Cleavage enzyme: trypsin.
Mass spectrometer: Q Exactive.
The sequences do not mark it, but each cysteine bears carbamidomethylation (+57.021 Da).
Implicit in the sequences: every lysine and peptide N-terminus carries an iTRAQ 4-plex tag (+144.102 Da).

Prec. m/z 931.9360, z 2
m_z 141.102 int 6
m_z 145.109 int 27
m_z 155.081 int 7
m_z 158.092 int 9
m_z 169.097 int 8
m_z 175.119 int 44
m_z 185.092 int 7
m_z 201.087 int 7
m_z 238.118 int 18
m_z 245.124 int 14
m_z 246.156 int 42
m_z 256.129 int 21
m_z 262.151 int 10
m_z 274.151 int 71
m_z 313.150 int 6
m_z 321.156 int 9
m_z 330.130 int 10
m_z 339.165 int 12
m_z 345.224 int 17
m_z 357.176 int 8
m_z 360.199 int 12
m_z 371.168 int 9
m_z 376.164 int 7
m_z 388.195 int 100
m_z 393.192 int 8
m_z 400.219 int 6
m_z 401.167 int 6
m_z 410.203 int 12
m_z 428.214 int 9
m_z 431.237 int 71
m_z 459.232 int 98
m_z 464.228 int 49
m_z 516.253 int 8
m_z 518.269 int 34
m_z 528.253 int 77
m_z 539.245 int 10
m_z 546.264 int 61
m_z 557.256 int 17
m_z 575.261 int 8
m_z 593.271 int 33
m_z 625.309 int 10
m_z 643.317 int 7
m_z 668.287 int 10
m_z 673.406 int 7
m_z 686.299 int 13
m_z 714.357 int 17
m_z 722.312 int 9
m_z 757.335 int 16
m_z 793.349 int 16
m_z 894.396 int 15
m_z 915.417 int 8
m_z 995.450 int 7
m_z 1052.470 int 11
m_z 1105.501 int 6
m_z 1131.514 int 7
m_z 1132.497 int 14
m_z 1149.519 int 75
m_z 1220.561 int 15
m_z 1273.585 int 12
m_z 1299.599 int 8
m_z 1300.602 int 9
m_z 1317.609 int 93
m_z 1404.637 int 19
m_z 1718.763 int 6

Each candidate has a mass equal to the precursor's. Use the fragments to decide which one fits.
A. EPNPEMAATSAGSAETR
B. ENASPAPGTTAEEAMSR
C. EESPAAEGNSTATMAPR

B; ENASPAPGTTAEEAMSR. Series b and y, matched ions: 3 for A, 21 for B and 3 for C.

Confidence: secure
Peak assignments:
141.10: internal-PA-CO
145.11: intact tag
155.08: internal-PG
158.09: y1-NH3
169.10: internal-PA
175.12: y1
185.09: internal-SP
201.09: internal-AE
238.12: internal-ASP-H2O
245.12: y2-NH3
246.16: a1
256.13: internal-ASP
262.15: y2
274.15: b1
330.13: internal-AEE
357.18: internal-PGTT
360.20: a2
371.17: b2-NH3
376.16: y3-NH3
388.20: b2
393.19: y3
401.17: internal-AEEA
428.21: internal-PGTTA
431.24: a3
459.23: b3
464.23: y4
518.27: a4
528.25: b4-H2O
546.26: b4
557.26: internal-PGTTAE
575.26: y11(2+)
593.27: y5
625.31: b5-H2O
643.32: b5
714.36: b6
722.31: y6
793.35: y7
894.40: y8
995.45: y9
1052.47: y10
1131.51: y11-H2O
1132.50: y11-NH3
1149.52: y11
1220.56: y12
1299.60: y13-H2O
1300.60: y13-H2O M+1
1317.61: y13
1404.64: y14